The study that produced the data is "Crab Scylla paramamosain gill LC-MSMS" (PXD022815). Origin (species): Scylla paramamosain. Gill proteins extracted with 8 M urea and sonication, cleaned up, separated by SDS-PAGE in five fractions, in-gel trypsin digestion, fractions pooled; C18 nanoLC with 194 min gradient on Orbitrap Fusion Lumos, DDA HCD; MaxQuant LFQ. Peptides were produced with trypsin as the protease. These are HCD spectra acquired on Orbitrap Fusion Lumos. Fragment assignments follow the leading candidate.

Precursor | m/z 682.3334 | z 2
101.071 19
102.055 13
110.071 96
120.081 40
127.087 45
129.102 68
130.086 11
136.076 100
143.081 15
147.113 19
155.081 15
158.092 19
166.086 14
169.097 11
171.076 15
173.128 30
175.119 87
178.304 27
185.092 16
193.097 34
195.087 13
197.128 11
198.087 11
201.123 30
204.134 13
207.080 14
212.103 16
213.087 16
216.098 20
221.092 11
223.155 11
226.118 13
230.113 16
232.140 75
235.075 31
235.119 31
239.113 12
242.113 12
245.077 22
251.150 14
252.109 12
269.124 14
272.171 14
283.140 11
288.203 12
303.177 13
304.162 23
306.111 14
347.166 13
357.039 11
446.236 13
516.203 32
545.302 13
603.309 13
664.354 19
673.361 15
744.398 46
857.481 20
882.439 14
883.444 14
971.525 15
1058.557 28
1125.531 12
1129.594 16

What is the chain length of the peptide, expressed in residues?
It has 13 residues.

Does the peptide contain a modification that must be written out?
Yes. Modification(s): oxidation on M1.

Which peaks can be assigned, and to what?
immonium Q 101.07, y1-NH3 158.09, b2-CH4SO 171.08, y1 175.12, a2 207.08, y2 232.14, b2 235.08, b3-CH4SO 242.11, b3 306.11, y3 347.17, y4 446.24, y5 545.30, y6 673.36, y7 744.40, y8 857.48, y9 971.53, y10 1058.56, y11 1129.59

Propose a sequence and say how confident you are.
M(+15.99)SASNLAQVVDGR
Match confidence: 99%
Close rivals: n/a